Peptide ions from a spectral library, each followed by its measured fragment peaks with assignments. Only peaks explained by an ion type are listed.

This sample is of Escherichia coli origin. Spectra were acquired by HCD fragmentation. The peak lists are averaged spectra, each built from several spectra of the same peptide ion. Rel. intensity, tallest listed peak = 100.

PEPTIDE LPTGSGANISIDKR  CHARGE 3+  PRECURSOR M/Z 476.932
1. 618.357,100 = y5
2. 303.214,97 = y2
3. 175.119,64 = y1
4. 609.826,46 = y12²⁺
5. 439.237,43 = y13³⁺
6. 559.303,33 = y11²⁺
7. 531.328,27 = y4
8. 698.347,25 = b8
9. 418.241,22 = y3
10. 183.149,21 = a2
11. 658.352,21 = y13²⁺
12. 216.099,19 = internal SGA
13. 731.443,19 = y6
14. 845.487,16 = y7
15. 211.144,16 = b2
16. 309.682,15 = y5²⁺
17. 530.792,13 = y10²⁺
18. 243.109,12 = internal GAN
19. 158.093,10 = y1-NH3
20. 487.273,9 = y9²⁺
21. 584.303,9 = b7
22. 471.223,8 = internal PTGSGA
23. 143.597,8 = y2-NH3²⁺
24. 256.130,7 = internal PTG
Confidence: very strong

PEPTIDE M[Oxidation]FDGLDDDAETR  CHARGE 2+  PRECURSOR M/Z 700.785
1. 175.119,100 = y1
2. 267.116,91 = a2
3. 991.433,67 = y9
4. 476.247,66 = y4
5. 276.167,59 = y2
6. 120.081,59 = Imm-F
7. 821.326,57 = y7
8. 1106.459,47 = y10
9. 591.276,45 = y5
10. 706.301,43 = y6
11. 158.094,25 = y1-NH3
12. 295.111,23 = b2
13. 231.113,21 = b2-CH4SO
14. 346.140,20 = b3-CH4SO
15. 259.141,17 = y2-NH3
16. 171.113,16 = internal GL
17. 934.415,15 = y8
18. 410.138,15 = b3
19. 112.087,14 = Imm-R-NH3
20. 201.124,14 = internal LD-CO
21. 102.055,13 = Imm-E
22. 143.118,11 = internal GL-CO
23. 403.162,10 = b4-CH4SO
24. 201.087,9 = internal AE
25. 467.161,9 = b4
26. 346.089,9 = internal DDD
27. 229.118,9 = internal LD
28. 173.092,8 = internal AE-CO
Confidence: very strong

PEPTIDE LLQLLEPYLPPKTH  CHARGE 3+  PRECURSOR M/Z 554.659
1. 579.328,100 = y5
2. 199.182,88 = a2
3. 227.177,42 = b2
4. 136.077,40 = Imm-Y
5. 952.532,20 = y8
6. 290.168,16 = y5²⁺
7. 476.770,16 = y8²⁺
8. 482.276,15 = y4
9. 233.130,13 = y4-NH3²⁺
10. 156.078,11 = y1
11. 692.417,10 = y6
12. 323.211,10 = internal PPK
13. 257.126,7 = y2
14. 338.210,6 = b3-NH3
15. 484.280,6 = internal QLLE
Confidence: very strong